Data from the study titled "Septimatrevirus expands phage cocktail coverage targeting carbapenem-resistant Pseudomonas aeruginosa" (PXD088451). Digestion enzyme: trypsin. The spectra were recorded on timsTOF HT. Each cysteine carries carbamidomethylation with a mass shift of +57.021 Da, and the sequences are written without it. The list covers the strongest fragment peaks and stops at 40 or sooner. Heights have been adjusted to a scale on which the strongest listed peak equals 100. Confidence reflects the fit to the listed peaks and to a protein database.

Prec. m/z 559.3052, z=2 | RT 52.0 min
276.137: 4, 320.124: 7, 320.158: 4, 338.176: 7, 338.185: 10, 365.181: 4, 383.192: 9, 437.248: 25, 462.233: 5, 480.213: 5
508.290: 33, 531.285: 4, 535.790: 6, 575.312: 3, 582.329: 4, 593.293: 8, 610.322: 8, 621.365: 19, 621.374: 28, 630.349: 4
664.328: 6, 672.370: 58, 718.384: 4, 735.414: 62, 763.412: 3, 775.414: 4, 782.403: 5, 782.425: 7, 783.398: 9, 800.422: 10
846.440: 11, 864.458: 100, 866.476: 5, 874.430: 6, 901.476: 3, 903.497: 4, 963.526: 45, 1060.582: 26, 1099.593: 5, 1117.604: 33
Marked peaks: 864.458 (y7); 735.414 (y6); 963.526 (y8); 1117.604 (parent); 508.290 (y4); 621.374 (y5); 1060.582 (y9); 437.248 (y3); 846.440 (y7-H2O); 338.185 (y2); 383.192 (b4); 610.322 (b6); 593.293 (b6-NH3); 664.328 (b7-NH3); 480.213 (b5-NH3); 582.329 (a6); 718.384 (y6-NH3); 365.181 (b4-H2O); 763.412 (b8-NH3)
Peptide: GPVENLAVYR
Confidence: very high, 99%
Elemental formula: C50H80N14O15
Monoisotopic mass: 1116.5928 Da
Bond coverage: 8 of 9
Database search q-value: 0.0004
Observed mass: 1116.596 Da
Peptide ends: one end was not made by the enzyme
Order taken from the database: Y9-R10